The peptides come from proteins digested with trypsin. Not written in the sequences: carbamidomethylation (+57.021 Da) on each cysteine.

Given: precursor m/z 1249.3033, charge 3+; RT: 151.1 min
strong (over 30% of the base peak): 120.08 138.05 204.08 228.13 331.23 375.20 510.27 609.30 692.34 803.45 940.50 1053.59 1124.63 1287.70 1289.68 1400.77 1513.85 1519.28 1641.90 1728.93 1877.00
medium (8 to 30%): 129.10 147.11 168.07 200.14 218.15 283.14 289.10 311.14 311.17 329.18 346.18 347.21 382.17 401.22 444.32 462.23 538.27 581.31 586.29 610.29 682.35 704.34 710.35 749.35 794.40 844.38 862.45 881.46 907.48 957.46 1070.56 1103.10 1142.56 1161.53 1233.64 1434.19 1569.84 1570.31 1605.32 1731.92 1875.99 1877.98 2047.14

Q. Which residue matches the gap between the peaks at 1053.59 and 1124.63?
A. That is a gap of 71.04, so it matches alanine (A) (residue mass 71.04).

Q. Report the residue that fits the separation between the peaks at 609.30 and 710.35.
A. The two peaks differ by 101.05; this matches threonine (T), residue mass 101.05.

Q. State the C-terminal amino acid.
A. K (lysine).

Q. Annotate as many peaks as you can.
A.
y1 147.11
y2 218.15
y3 331.23
y4 444.32
y7 803.45
y8 940.50
y9 1053.59
y10 1124.63
y11 1287.70
y12 1400.77
y13 1513.85
y15 1641.90
y16 1728.93
y17 1875.99
y24^2 1289.68
b3 228.13
b4 375.20
b5 538.27
b6 609.30
b7 710.35
y1-18 129.10
b7-18 692.34
b8-18 749.35
b9-18 862.45
a3 200.14
a4 347.21
a5 510.27
a6 581.31
a7 682.35
int. FY-28 283.14
int. CQ 289.10
int. FY 311.14
int. SAAV 329.18
immonium F 120.08

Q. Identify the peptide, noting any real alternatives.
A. GGLFYATGLCQLCTSAAVFSGALIYAIHTEEILAK
Confidence in the match: 99%